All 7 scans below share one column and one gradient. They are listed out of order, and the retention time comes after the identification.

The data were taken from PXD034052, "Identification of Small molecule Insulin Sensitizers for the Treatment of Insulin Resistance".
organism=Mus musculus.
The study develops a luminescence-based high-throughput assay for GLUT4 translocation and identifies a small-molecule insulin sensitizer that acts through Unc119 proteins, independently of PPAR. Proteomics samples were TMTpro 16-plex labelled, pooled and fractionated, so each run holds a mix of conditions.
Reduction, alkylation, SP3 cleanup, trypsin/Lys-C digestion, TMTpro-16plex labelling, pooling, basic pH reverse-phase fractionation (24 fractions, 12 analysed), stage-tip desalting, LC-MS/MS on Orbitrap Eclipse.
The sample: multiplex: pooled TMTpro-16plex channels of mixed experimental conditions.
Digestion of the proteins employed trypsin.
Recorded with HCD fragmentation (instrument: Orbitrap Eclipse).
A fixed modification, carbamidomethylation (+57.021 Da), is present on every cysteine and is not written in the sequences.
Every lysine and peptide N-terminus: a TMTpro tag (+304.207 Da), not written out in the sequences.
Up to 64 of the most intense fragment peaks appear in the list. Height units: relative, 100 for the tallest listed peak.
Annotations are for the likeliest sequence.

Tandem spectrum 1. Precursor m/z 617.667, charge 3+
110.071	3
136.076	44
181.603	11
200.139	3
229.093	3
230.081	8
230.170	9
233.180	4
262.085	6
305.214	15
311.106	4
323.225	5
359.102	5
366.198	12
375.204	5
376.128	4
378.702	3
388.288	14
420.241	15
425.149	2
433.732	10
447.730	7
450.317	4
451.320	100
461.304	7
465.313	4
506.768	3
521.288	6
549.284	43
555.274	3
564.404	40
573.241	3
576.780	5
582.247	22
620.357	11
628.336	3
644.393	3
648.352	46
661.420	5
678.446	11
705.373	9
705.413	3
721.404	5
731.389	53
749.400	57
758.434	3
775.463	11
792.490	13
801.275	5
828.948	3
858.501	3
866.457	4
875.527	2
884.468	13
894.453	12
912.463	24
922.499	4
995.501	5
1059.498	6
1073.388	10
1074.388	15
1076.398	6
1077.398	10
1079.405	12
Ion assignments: y1 +K at 451.320, y2 +L at 564.404, y3 +N at 678.446, y4 +N at 792.490, b1 +D at 420.241, b2 +E at 549.284, b3 +V at 648.352, b4 +T at 749.400, b5 +Y at 912.463, b6 +M(+15.99) at 1059.498, y3-NH3 at 661.420, y4-NH3 at 775.463, y5-CH4SO at 875.527, y5-NH3 at 922.499, b4-H2O at 731.389, b5-H2O at 894.453, b6-CH4SO at 995.501, a2 at 521.288, a3 at 620.357, a4 at 721.404, a5 at 884.468, int(NN) at 229.093, int(M(+15.99)N) at 262.085, int(YM(+15.99)) at 311.106, int(M(+15.99)NN) at 376.128, int(YM(+15.99)N) at 425.149, immonium Y at 136.076, intact tag at 305.214
Suggested sequence: DEVTYM(+15.99)NNLK (secure, 99%)
Eluted at 15.2 min

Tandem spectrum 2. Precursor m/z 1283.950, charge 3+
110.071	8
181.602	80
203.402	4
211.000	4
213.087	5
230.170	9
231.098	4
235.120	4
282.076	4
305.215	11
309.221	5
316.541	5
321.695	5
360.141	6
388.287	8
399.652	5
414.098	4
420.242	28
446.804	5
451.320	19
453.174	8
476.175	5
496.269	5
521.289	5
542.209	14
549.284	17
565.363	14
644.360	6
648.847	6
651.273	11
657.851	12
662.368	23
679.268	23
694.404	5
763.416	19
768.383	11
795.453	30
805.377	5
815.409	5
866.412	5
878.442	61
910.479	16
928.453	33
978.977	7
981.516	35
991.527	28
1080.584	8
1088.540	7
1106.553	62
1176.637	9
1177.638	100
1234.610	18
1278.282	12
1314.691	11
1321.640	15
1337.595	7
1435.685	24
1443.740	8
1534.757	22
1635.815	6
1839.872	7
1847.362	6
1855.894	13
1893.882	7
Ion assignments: y1 +K at 451.320, y2 +N at 565.363, y3 +E at 694.404, y4 +T at 795.453, y5 +D at 910.479, y6 +A at 981.516, y7 +V at 1080.584, y8 +P at 1177.638, y9 +H at 1314.691, y9++ at 657.851, y10 +E at 1443.740, y12++ +GE at 815.409, y14 +PE at 1855.894, y14++ at 928.453, y15++ +T at 978.977, b1 +D at 420.242, b2 +E at 549.284, b3 +L at 662.368, b4 +T at 763.416, b5 +D at 878.442, b6 +L at 991.527, b7 +D at 1106.553, b8 +Q at 1234.610, b9 +S at 1321.640, b10 +N at 1435.685, b11 +V at 1534.757, b12 +T at 1635.815, b14 +EE at 1893.882, y9-H2O++ at 648.847, b3-H2O at 644.360, b7-H2O at 1088.540, a2 at 521.289, parent-NH3+++ at 1278.282, int(TE-H2O) at 213.087, int(TE) at 231.098, int(HP) at 235.120, int(TEE) at 360.141, int(GEEH) at 453.174, int(PEGEE) at 542.209, int(PEGEEH) at 679.268, immonium H at 110.071, intact tag at 305.215
Suggested sequence: DELTDLDQSNVTEETPEGEEHPVADTENK (secure, 99%)
Eluted at 27.3 min

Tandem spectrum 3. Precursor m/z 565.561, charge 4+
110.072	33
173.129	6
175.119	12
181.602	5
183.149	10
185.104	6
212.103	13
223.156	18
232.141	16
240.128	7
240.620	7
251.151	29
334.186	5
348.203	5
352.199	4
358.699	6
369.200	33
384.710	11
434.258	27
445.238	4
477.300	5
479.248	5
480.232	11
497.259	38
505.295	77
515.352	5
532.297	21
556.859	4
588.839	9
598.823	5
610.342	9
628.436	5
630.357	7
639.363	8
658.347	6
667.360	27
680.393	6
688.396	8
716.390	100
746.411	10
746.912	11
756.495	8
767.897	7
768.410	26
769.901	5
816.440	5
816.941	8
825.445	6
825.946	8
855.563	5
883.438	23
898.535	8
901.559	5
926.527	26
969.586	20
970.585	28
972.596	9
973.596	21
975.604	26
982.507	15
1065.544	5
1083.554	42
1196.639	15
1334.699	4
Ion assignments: y1 +R at 175.119, y2 +G at 232.141, y3 +H at 369.200, y3++ at 185.104, y4 +Q at 497.259, y5 +L at 610.342, y6 +G at 667.360, y6++ at 334.186, y7 +T at 768.410, y7++ at 384.710, y8 +D at 883.438, y9 +V at 982.507, y10 +T at 1083.554, y11 +L at 1196.639, y11++ at 598.823, y12+++ +H at 445.238, b1 +E at 434.258, b2 +A at 505.295, b4 +PN at 716.390, b6 +PI at 926.527, b7++ +H at 532.297, b8++ +L at 588.839, b9++ +T at 639.363, b11++ +VD at 746.411, b13++ +TG at 825.445, y4-H2O at 479.248, y4-NH3 at 480.232, y4-NH3++ at 240.620, y10-H2O at 1065.544, y12-H2O++ at 658.347, b9-H2O++ at 630.357, b13-H2O++ at 816.440, a2 at 477.300, a4 at 688.396, a6 at 898.535, int(PN) at 212.103, int(IH-CO) at 223.156, int(IH) at 251.151, int(PIH) at 348.203, int(HLT) at 352.199, immonium H at 110.072, b11++ M+1 at 746.912, b13-H2O++ M+1 at 816.941, b13++ M+1 at 825.946
Suggested sequence: EAPNPIHLTVDTGLQHGR (secure, 99%)
Eluted at 25.7 min

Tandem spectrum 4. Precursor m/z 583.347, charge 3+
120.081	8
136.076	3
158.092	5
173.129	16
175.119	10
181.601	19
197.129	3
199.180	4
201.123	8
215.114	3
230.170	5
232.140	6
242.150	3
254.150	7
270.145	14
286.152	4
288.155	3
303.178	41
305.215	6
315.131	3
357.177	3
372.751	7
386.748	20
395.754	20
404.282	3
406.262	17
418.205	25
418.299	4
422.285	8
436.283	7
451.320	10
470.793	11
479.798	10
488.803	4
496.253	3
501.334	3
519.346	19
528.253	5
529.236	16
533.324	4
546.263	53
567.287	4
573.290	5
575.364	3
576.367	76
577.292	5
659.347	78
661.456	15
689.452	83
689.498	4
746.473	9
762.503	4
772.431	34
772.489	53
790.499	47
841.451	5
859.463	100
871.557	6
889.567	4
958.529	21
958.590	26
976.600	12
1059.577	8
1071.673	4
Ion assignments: y1 +R at 175.119, y2 +G at 232.140, y3 +A at 303.178, y4 +D at 418.205, y5 +Q at 546.263, y6 +I at 659.347, y7 +L at 772.431, y8 +S at 859.463, y9 +V at 958.529, y10 +T at 1059.577, b1 +T at 406.262, b2 +L at 519.346, b3 +G at 576.367, b4 +L at 689.452, b5 +T at 790.499, b6 +V at 889.567, b7 +S at 976.600, y1-NH3 at 158.092, y2-NH3 at 215.114, y3-NH3 at 286.152, y5-H2O at 528.253, y5-NH3 at 529.236, y8-H2O at 841.451, b2-H2O at 501.334, b5-H2O at 772.489, b6-H2O at 871.557, b7-H2O at 958.590, b8-H2O at 1071.673, a4 at 661.456, a5 at 762.503, int(TV-CO) at 173.129, int(TV) at 201.123, int(IQ) at 242.150, int(TVS-H2O) at 270.145, int(TVS) at 288.155, int(QDA) at 315.131, int(IQD) at 357.177, intact tag at 305.215
Suggested sequence: TLGLTVSLIQDAGR (secure, 99%)
Eluted at 62.5 min

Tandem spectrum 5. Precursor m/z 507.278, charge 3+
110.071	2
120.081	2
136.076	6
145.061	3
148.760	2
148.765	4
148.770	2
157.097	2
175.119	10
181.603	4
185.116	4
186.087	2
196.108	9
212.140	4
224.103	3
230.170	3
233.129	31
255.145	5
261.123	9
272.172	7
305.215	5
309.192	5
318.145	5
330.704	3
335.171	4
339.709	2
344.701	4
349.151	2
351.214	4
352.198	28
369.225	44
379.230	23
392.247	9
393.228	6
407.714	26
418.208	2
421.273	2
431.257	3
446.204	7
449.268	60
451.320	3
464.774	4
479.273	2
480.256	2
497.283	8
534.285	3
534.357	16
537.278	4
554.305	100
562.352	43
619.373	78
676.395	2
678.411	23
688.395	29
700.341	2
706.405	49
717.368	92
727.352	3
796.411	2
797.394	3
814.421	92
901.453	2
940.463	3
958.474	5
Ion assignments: y1 +R at 175.119, y2 +P at 272.172, y3 +P at 369.225, y3++ at 185.116, y4 +Q at 497.283, y5 +G at 554.305, y6 +Y at 717.368, y7 +P at 814.421, y7++ at 407.714, y8 +S at 901.453, y9 +G at 958.474, b1 +S at 392.247, b2 +G at 449.268, b3 +L at 562.352, b4 +G at 619.373, b5 +S at 706.405, y2-NH3 at 255.145, y3-H2O at 351.214, y3-NH3 at 352.198, y4-H2O at 479.273, y4-NH3 at 480.256, y5-NH3 at 537.278, y6-NH3 at 700.341, y7-NH3 at 797.394, y9-H2O at 940.463, b2-H2O at 431.257, b5-H2O at 688.395, a2 at 421.273, a3 at 534.357, a5 at 678.411, int(GS) at 145.061, int(GQ) at 186.087, int(PY-CO) at 233.129, int(PY) at 261.123, int(PYG) at 318.145, int(YGQ) at 349.151, int(PYGQ) at 446.204, immonium Y at 136.076, intact tag at 305.215
Suggested sequence: SGLGSPYGQPPR (secure, 99%)
Eluted at 10.3 min

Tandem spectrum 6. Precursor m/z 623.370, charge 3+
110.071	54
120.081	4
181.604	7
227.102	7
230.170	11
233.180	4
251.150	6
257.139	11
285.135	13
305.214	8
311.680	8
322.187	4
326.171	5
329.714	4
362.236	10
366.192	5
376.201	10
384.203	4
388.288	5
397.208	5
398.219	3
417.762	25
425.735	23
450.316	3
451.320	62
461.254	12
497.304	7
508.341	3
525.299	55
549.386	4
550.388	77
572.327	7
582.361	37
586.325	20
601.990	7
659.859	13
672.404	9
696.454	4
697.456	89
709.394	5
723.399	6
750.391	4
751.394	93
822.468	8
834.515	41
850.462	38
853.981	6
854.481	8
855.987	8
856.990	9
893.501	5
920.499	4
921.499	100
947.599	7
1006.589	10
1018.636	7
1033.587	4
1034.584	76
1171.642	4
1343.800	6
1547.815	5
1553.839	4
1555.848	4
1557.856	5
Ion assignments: y1 +K at 451.320, y2 +V at 550.388, y3 +F at 697.456, y4 +H at 834.515, y4++ at 417.762, y5 +L at 947.599, y6 +A at 1018.636, y9 +PEV at 1343.800, y9++ at 672.404, b1 +G at 362.236, b2 +Y at 525.299, b4 +PE at 751.394, b5 +V at 850.462, b6 +A at 921.499, b7 +L at 1034.584, b8 +H at 1171.642, b8++ at 586.325, b9++ +F at 659.859, b10++ +V at 709.394, a2 at 497.304, a4 at 723.399, a5 at 822.468, a6 at 893.501, a7 at 1006.589, int(PE) at 227.102, int(LH) at 251.150, int(HF-CO) at 257.139, int(HF) at 285.135, int(ALH) at 322.187, int(PEV) at 326.171, int(HFV) at 384.203, int(PEVA) at 397.208, int(LHF) at 398.219, immonium H at 110.071, immonium F at 120.081, intact tag at 305.214
Suggested sequence: GYPEVALHFVK (secure, 99%)
Eluted at 46.2 min

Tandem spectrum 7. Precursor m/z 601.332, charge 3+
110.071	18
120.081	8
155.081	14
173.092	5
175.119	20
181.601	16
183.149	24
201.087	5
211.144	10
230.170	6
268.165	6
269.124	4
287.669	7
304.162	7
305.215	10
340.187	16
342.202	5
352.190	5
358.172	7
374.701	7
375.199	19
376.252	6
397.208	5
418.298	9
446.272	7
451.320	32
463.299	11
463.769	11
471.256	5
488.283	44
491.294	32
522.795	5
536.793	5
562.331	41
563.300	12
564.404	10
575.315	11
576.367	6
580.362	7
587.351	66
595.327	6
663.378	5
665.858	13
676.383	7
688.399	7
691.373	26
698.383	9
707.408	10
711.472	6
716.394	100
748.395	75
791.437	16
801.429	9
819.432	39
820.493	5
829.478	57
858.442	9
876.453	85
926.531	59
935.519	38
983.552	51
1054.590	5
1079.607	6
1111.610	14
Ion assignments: y1 +R at 175.119, y2 +E at 304.162, y3 +A at 375.199, y4 +L at 488.283, y5 +V at 587.351, y6 +E at 716.394, y7 +L at 829.478, y8 +P at 926.531, y8++ at 463.769, y9 +G at 983.552, y10 +A at 1054.590, y11 +G at 1111.610, b1 +W at 491.294, b2 +A at 562.331, b3 +E at 691.373, b4 +G at 748.395, b5 +A at 819.432, b6 +G at 876.453, y3-NH3 at 358.172, y4-NH3 at 471.256, y6-H2O at 698.383, b5-H2O at 801.429, b6-H2O at 858.442, a1 at 463.299, a3 at 663.378, a5 at 791.437, parent-H2O+++ at 595.327, int(GP) at 155.081, int(AE-CO) at 173.092, int(PL-CO) at 183.149, int(AE) at 201.087, int(PL) at 211.144, int(GPL) at 268.165, int(PLE) at 340.187, int(LEV) at 342.202, int(GPLE) at 397.208, intact tag at 305.215
Suggested sequence: WAEGAGPLEVLAER (secure, 99%)
Eluted at 61.2 min